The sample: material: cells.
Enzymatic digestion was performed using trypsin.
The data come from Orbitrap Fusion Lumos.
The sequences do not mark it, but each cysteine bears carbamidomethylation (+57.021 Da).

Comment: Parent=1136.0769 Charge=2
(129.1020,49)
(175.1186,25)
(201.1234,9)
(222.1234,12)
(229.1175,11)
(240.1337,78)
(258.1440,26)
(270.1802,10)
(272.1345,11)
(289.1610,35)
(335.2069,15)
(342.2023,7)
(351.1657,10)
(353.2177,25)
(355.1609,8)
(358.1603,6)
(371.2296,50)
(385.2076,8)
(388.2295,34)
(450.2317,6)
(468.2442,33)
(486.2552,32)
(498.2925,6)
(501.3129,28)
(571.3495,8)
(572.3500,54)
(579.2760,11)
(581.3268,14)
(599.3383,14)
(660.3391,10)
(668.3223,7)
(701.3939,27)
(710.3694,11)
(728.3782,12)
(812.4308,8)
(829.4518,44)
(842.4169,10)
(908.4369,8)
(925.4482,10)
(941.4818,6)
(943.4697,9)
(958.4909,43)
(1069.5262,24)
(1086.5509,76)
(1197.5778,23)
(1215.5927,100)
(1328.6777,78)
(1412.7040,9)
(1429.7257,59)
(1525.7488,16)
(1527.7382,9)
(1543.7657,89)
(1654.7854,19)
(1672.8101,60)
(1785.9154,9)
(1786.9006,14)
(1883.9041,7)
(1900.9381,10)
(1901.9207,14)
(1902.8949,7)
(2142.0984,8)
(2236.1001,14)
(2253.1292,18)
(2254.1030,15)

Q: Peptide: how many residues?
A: The peptide has 19 residues.

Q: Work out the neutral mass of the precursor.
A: 2270.139 Da; that is (m/z − 1.00728) times 2.

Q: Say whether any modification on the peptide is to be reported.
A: Negative.

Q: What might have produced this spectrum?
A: EKIDLENTLEQEQEALVNR
Match probability: 0.99

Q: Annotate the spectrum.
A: y1 = 175.12, int ID-CO = 201.12, int ID = 229.12, b2-H2O = 240.13, b2 = 258.14, y2-NH3 = 272.13, y2 = 289.16, int IDL = 342.20, b3-H2O = 353.22, int DLE = 358.16, b3 = 371.23, y3 = 388.23, b4-H2O = 468.24, b4 = 486.26, y4 = 501.31, y5 = 572.35, b5-H2O = 581.33, b5 = 599.34, y6 = 701.39, b6-H2O = 710.37, b6 = 728.38, y7-NH3 = 812.43, y7 = 829.45, b7 = 842.42, b8 = 943.47, y8 = 958.49, y9-NH3 = 1069.53, y9 = 1086.55, y10-H2O = 1197.58, y10 = 1215.59, y11 = 1328.68, y12-NH3 = 1412.70, y12 = 1429.73, y13-H2O = 1525.75, y13 = 1543.77, y14-H2O = 1654.79, y14 = 1672.81, b16 = 1883.90, y18 = 2142.10

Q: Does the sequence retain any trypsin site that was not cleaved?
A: Number missed: 1, directly after K2.

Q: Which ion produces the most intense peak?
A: The peak at m/z 1215.5927 is y10: the last 10 residues (EQEQEALVNR), charge 1+.